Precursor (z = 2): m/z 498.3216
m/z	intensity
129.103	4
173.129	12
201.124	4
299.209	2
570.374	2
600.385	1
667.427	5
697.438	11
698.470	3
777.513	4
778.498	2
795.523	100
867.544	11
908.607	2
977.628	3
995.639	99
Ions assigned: 129.103 = y1-18, 173.129 = a2, 201.124 = b2, 299.209 = y3-18, 570.374 = y5, 698.470 = y6, 778.498 = y7-17, 795.523 = y7, 908.607 = y8, 995.639 = parent
First choice: SLPKRPLGK
Estimated confidence: secure
Modifications: none | Chemical formula: C45H82N14O11 | Error: -0.1 ppm | Explained intensity: 87% | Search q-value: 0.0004 | Taxon: Homo sapiens | Observed mass: 994.629 Da | Residues whose order the peaks leave open: R5-K9

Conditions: Sample: Homo sapiens. Experimental condition: strain: ECN90 beta-cell line; material: pancreatic beta cells; treatment: interferon-alpha; fraction: even HPLC fractions pool. The peptides under study were measured in the absence of a protease digestion step. Spectra from Q Exactive HF.